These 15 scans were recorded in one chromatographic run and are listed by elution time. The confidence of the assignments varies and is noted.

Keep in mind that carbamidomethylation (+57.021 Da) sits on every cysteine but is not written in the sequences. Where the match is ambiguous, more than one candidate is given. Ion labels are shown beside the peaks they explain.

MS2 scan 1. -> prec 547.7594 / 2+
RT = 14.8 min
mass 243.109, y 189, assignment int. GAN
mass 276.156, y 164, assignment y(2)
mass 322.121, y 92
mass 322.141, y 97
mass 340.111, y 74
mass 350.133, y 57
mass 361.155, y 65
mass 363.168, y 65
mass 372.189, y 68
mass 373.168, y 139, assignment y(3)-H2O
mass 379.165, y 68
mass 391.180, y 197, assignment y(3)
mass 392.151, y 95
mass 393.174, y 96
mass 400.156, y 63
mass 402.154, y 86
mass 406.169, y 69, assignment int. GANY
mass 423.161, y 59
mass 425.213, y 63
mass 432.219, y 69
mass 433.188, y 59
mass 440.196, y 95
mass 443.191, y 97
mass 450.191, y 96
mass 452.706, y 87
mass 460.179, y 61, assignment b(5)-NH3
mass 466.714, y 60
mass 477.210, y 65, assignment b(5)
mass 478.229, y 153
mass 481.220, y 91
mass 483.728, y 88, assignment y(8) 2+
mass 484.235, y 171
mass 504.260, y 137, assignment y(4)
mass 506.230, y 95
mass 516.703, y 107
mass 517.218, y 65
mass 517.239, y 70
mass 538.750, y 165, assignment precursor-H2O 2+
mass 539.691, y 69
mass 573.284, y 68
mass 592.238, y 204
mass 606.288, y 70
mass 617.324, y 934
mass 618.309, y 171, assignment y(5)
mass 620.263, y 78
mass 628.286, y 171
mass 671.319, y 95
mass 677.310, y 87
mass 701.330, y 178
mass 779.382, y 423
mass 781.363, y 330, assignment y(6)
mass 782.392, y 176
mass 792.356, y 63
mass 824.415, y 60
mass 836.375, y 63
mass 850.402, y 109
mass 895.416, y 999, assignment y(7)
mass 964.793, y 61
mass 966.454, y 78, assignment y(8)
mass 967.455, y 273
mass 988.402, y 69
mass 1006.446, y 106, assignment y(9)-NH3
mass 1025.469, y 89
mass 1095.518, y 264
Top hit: AGANYNIN[+0.9840]EK 0.85; alternatively AGANYN[+0.9840]INEK 0.15
Positional isomers that this scan does not fully resolve.

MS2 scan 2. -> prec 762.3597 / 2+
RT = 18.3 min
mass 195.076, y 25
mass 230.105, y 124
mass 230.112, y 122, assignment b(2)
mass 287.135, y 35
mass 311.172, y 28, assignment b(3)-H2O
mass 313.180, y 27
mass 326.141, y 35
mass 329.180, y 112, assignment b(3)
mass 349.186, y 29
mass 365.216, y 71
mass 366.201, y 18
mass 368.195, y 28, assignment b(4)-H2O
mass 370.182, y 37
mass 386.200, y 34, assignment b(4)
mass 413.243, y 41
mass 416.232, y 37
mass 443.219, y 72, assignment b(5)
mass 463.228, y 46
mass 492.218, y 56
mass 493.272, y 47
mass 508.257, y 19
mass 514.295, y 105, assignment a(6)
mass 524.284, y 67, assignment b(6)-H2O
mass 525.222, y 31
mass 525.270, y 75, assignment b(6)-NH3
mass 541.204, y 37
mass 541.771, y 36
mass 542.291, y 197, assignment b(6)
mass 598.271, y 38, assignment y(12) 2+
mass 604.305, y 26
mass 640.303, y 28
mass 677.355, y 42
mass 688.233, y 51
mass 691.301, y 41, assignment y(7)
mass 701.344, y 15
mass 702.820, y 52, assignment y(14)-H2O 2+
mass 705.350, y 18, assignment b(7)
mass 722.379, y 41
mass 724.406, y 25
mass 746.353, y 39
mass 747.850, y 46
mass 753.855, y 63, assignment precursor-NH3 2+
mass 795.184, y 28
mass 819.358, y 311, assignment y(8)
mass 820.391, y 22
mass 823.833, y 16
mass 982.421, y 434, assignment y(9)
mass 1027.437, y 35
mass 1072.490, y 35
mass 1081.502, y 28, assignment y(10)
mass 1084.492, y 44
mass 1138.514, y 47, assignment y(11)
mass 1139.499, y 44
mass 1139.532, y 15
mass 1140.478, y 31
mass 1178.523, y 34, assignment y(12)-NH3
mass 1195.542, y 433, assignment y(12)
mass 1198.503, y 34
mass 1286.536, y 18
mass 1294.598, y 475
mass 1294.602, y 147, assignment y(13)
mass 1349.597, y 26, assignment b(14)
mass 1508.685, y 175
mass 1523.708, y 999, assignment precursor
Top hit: TQVGGVYQN[-17.0265]SSSTGR 0.60; alternatively TQVGGVYQ[-17.0265]NSSSTGR 0.05
Positional isomers that this scan does not fully resolve.

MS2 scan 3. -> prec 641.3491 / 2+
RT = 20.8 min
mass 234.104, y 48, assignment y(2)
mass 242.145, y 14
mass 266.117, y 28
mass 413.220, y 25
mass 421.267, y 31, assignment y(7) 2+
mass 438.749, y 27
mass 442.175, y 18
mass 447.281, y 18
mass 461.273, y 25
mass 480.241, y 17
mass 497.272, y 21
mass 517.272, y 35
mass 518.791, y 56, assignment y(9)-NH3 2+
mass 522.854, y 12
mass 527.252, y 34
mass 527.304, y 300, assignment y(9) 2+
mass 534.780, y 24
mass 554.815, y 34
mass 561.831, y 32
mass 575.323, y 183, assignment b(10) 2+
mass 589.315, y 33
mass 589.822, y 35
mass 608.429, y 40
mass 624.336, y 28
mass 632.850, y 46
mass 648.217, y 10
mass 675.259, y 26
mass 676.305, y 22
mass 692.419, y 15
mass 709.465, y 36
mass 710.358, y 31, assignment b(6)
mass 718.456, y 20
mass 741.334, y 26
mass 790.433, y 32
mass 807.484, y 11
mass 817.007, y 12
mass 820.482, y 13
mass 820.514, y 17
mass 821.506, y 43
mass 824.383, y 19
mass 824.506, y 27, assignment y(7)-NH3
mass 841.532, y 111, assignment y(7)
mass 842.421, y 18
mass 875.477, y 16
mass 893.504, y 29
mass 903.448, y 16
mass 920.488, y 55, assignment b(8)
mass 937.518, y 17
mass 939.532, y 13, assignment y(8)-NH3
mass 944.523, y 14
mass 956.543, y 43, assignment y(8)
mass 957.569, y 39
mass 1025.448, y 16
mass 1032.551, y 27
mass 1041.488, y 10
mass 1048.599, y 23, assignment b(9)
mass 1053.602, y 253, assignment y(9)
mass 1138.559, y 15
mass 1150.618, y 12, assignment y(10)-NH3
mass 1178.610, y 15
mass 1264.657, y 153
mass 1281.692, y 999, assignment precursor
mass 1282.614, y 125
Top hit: NNPDLRPIKTN 0.99

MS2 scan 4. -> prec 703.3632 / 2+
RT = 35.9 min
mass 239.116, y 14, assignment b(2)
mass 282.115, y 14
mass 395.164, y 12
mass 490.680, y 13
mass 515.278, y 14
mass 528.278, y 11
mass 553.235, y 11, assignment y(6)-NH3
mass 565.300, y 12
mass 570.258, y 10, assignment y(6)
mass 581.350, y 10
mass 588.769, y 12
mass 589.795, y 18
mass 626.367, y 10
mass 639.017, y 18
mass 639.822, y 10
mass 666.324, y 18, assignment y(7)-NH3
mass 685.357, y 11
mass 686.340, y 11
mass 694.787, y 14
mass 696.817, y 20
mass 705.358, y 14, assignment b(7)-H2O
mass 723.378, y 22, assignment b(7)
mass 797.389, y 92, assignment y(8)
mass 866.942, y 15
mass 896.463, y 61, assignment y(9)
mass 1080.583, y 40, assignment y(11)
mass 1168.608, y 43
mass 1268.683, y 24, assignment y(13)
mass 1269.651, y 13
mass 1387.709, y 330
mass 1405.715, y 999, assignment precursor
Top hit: HTSALVNIN[-17.0265]GSPGR 0.65

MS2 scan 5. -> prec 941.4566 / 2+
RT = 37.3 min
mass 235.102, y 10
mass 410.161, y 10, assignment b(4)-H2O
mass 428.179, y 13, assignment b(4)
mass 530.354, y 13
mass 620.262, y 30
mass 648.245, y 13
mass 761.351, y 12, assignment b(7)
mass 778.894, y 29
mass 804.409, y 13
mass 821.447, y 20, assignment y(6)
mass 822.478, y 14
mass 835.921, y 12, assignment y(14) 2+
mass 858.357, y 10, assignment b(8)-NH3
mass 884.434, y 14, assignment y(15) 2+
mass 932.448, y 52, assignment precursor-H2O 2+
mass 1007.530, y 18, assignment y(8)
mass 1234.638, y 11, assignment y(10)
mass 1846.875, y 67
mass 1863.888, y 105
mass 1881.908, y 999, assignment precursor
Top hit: NPDTGYLNGEQYNIRK 0.90

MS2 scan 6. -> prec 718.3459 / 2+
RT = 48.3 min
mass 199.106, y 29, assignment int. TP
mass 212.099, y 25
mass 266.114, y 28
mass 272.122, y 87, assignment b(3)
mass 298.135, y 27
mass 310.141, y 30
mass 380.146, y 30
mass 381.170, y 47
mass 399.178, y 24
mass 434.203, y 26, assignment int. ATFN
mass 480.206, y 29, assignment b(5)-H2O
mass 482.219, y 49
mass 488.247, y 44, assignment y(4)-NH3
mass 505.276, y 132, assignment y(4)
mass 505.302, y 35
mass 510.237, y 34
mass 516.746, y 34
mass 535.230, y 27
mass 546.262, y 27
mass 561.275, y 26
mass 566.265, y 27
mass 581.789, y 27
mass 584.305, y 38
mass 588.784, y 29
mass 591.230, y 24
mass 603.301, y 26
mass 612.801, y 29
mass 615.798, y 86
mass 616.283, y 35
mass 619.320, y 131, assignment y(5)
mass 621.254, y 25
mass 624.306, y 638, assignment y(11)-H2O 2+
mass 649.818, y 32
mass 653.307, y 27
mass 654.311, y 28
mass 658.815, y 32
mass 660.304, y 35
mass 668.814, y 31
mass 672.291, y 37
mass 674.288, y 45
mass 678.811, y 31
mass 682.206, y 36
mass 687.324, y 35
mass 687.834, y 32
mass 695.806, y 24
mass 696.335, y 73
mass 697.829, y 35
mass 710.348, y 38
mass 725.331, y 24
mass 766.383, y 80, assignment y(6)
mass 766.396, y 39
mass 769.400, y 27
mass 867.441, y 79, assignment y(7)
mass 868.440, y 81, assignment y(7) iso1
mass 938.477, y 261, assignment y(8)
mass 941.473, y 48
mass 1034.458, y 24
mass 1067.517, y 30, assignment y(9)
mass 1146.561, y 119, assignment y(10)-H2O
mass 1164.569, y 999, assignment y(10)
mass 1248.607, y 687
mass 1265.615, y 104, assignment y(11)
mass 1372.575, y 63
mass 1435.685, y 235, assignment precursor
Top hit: T[-18.0106]STPEATFNPNFK 0.30; alternatively TST[-18.0106]PEATFNPNFK 0.30; alternatively TS[-18.0106]TPEATFNPNFK 0.25
Positional isomers that this scan does not fully resolve.

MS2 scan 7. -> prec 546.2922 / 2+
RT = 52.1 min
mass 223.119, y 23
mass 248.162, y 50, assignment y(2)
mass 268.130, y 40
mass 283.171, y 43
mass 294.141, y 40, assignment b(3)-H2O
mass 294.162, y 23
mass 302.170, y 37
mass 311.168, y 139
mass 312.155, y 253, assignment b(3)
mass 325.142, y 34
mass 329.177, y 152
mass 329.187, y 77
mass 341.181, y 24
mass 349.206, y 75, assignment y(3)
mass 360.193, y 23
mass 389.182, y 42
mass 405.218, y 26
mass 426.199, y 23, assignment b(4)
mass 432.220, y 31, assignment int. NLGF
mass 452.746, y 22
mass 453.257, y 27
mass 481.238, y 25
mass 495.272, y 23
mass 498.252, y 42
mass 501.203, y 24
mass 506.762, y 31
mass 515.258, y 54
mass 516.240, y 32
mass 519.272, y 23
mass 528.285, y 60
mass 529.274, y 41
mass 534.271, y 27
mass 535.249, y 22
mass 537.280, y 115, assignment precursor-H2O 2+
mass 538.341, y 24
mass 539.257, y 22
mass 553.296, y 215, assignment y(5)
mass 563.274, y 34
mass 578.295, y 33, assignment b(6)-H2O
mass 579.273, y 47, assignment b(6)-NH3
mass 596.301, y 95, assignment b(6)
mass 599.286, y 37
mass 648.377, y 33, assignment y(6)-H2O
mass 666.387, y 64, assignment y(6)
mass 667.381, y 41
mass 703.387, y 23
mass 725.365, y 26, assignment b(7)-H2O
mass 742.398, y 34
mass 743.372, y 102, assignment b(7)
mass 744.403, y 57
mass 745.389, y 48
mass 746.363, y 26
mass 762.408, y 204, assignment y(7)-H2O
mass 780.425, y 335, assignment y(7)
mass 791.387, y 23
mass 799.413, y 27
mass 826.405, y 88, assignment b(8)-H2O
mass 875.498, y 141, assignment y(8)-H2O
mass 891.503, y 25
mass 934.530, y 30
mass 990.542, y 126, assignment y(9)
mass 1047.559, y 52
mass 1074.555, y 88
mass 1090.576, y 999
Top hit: TN[-17.0265]INLGFTTK 0.70

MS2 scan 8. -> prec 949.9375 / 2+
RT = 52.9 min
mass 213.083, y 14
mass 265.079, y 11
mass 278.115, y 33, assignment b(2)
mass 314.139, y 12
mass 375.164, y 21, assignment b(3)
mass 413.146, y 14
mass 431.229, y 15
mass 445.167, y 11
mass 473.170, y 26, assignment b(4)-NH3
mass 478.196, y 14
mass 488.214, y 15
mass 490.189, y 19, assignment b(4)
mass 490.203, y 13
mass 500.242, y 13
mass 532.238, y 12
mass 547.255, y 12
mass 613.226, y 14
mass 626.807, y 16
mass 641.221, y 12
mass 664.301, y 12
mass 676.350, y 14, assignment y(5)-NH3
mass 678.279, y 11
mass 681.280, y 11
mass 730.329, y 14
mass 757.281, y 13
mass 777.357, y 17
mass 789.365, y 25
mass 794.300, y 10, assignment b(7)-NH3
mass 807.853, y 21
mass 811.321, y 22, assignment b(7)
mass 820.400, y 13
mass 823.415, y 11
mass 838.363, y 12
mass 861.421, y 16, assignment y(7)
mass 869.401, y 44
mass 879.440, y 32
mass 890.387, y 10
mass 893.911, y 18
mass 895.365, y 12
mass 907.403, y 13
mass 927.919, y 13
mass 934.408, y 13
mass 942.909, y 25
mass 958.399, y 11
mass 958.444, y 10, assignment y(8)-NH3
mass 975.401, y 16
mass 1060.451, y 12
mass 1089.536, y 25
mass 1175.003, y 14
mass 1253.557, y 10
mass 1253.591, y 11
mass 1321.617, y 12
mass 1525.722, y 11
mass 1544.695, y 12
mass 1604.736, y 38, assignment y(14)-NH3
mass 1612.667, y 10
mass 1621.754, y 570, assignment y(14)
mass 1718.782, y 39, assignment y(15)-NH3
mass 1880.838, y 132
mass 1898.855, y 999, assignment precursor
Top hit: YNPDTGYLNGE[-18.0106]QYNIR 0.35

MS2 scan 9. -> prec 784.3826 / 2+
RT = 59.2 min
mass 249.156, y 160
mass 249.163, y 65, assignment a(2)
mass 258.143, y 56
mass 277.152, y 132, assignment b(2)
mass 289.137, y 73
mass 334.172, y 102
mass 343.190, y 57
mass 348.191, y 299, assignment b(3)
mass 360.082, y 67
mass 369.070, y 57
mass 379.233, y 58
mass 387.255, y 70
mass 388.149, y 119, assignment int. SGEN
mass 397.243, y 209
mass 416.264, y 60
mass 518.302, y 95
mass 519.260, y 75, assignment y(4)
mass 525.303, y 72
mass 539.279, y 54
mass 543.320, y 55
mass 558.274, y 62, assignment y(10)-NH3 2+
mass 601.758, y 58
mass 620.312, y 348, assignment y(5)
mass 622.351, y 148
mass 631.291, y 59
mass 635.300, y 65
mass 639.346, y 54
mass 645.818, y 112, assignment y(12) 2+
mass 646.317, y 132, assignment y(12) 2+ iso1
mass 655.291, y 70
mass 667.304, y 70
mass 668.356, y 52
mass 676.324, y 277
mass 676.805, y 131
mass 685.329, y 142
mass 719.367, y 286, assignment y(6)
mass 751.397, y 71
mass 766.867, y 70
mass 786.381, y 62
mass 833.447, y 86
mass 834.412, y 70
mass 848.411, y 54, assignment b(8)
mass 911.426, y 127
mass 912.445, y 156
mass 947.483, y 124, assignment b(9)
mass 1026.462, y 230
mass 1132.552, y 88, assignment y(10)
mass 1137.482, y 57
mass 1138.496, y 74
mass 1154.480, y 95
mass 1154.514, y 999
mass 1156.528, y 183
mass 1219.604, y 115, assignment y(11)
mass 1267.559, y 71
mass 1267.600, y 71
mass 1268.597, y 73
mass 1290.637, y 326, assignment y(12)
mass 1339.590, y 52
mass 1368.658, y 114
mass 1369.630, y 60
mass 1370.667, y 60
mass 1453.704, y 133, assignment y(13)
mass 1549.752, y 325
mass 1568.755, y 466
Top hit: IYASGENLVTWADK as its M+1 isotope 0.75

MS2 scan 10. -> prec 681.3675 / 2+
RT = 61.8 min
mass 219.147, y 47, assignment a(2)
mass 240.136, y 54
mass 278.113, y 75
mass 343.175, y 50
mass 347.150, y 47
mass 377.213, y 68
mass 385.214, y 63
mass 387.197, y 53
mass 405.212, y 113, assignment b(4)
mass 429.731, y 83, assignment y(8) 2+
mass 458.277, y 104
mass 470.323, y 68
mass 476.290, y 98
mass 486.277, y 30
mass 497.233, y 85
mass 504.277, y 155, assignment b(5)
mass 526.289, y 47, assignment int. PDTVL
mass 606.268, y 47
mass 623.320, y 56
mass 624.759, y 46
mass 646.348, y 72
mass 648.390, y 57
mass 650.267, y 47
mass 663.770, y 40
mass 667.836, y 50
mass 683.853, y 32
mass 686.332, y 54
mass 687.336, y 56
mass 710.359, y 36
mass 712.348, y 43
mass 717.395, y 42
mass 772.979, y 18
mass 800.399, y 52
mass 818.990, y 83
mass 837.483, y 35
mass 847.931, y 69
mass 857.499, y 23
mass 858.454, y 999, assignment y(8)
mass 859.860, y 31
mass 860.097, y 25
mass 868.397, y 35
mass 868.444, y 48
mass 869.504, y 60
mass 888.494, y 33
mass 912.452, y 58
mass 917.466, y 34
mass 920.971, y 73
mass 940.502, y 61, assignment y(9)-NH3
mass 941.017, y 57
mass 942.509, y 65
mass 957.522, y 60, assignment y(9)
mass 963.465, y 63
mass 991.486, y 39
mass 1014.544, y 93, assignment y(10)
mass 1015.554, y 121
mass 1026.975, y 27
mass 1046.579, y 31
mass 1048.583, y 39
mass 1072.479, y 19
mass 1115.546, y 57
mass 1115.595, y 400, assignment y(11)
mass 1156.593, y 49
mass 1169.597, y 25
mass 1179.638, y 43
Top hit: FVTGVPDTVLGEK 0.75

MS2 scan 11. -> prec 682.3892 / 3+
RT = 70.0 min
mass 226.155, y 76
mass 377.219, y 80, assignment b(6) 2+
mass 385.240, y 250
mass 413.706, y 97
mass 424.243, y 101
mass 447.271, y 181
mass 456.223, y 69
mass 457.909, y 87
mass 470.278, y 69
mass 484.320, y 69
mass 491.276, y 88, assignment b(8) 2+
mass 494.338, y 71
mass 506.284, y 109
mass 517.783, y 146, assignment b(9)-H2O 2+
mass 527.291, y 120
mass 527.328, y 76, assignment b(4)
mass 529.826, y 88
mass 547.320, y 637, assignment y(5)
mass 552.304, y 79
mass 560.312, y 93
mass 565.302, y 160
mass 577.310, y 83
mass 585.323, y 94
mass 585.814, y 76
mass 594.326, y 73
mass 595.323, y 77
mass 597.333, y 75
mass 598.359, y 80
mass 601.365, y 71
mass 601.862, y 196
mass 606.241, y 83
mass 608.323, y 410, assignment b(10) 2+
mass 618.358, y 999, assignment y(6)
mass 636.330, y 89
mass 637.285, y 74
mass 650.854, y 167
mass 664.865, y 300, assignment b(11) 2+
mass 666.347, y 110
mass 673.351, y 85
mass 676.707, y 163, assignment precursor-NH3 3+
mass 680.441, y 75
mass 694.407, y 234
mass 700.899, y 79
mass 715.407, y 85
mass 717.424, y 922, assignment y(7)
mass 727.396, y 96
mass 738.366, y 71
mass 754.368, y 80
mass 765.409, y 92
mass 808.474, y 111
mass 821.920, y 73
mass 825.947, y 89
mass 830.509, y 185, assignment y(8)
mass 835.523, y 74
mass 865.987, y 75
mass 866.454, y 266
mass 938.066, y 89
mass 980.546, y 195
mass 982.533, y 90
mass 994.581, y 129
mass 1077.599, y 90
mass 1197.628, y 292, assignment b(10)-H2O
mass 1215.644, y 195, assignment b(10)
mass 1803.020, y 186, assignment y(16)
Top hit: EIKRPELDAYLVATSIAR 0.90

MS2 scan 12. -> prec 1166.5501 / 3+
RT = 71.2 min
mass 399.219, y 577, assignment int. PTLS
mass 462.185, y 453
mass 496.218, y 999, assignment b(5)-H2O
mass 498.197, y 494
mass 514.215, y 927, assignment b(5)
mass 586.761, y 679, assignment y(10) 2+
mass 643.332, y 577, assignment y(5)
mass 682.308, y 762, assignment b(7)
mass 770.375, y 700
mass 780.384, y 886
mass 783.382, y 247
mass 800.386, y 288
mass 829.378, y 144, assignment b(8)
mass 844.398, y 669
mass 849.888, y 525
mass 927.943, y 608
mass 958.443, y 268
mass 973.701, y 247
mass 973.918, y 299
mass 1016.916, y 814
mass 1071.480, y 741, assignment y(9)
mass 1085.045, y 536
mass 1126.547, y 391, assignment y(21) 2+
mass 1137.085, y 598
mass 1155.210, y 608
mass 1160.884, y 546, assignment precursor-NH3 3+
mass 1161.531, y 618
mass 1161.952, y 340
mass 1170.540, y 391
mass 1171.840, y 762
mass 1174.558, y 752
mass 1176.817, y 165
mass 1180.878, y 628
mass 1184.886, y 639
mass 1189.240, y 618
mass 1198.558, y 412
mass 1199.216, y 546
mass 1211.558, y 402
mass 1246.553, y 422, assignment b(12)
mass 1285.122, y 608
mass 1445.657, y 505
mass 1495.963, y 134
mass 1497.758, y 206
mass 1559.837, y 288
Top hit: NNPSTPAFTNTTPTLSPAPSTDLTNAN[+0.9840]QFAYSR 0.20; alternatively NNPSTPAFTNTTPTLSPAPSTDLTN[+0.9840]ANQFAYSR 0.20; alternatively NNPSTPAFTNTTPTLSPAPSTDLTNANQ[+0.9840]FAYSR 0.10; alternatively NNPSTPAFTNTTPTLSPAPSTDLTNANQFAYSR[+0.9840] 0.05
Positional isomers that this scan does not fully resolve.

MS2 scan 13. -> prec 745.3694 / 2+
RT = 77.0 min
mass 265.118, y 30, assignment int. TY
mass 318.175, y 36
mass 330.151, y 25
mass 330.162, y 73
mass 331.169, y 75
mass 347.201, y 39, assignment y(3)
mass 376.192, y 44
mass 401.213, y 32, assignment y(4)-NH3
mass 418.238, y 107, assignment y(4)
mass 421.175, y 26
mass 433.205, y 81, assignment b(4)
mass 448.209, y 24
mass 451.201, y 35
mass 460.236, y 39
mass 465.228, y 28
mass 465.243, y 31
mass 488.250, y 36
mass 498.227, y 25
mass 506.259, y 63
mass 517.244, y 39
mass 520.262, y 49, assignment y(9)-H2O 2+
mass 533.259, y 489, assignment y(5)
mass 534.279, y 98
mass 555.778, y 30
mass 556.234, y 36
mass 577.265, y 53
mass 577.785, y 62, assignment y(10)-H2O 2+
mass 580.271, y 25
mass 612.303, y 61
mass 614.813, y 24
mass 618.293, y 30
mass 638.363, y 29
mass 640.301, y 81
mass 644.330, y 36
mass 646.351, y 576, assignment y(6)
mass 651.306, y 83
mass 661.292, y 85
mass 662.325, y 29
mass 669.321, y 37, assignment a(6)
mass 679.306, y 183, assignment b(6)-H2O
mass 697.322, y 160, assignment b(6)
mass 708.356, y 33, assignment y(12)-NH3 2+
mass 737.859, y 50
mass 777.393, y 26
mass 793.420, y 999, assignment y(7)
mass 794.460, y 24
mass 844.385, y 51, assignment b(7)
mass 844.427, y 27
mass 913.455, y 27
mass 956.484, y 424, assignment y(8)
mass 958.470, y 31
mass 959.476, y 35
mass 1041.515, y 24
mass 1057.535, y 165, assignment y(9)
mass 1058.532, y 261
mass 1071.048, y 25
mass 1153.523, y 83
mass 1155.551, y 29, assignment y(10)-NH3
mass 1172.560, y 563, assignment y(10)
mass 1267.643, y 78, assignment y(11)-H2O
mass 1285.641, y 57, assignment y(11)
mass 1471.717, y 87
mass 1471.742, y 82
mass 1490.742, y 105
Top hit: GFLDTYFIDATAR 0.99

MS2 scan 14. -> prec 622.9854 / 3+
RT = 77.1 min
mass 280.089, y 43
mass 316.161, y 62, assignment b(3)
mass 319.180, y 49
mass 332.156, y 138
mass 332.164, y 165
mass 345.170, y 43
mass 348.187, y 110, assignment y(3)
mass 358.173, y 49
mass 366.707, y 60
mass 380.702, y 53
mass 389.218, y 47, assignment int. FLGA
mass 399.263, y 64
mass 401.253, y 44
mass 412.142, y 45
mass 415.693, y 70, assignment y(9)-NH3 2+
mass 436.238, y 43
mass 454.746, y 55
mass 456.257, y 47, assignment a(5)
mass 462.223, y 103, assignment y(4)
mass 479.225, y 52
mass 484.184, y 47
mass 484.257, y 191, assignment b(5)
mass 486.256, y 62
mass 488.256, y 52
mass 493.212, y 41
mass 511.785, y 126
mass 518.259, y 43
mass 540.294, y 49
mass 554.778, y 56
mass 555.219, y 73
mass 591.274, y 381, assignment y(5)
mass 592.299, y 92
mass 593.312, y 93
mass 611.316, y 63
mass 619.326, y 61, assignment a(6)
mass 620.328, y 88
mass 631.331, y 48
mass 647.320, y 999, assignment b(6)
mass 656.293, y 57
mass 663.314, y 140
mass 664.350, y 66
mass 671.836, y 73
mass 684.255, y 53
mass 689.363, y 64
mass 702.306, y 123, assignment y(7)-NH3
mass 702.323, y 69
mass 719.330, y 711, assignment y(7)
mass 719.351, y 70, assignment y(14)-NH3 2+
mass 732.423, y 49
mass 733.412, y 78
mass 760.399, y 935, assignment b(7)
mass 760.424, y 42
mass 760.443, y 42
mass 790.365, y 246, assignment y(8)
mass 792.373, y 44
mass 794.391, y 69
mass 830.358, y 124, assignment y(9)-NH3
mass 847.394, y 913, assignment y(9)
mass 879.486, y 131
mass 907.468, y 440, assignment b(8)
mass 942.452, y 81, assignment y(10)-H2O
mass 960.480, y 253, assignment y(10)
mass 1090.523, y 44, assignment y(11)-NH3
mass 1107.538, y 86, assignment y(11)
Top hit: PFAPAYIFLGAGAENSNK 0.99

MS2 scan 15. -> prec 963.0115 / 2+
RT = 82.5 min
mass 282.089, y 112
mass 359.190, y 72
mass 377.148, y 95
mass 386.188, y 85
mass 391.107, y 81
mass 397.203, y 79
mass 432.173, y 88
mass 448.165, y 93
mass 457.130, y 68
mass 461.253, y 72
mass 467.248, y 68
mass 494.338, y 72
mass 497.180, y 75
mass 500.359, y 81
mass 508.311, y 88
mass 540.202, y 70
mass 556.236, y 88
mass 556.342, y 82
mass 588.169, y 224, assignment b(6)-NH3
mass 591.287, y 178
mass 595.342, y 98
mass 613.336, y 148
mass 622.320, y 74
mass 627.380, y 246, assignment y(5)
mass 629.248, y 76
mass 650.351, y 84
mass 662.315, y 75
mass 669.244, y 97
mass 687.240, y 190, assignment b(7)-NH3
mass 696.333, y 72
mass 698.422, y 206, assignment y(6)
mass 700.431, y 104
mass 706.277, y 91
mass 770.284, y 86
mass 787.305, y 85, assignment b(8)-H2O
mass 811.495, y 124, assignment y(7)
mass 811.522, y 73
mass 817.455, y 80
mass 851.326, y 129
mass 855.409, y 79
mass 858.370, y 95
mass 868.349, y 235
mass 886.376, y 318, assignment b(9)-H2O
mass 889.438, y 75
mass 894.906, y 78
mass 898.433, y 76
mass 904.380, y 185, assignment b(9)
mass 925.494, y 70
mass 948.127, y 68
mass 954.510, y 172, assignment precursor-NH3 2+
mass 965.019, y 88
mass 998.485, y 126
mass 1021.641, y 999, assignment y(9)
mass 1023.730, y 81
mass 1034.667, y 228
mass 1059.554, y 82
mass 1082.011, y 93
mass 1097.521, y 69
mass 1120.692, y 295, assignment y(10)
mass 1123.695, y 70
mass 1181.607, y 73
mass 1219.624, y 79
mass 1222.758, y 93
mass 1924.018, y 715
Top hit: N[+0.9840]GCGNTVTVPILAPLELR 0.50; alternatively NGCGN[+0.9840]TVTVPILAPLELR 0.30
Positional isomers that this scan does not fully resolve.

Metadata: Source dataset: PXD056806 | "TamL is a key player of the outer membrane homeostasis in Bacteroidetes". The biological material was derived from Flavobacterium johnsoniae. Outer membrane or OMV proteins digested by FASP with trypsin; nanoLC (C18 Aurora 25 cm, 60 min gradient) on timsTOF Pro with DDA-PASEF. Sample conditions: medium: CYE medium. The peptides come from proteins digested with trypsin. Acquisition instrument: timsTOF Pro.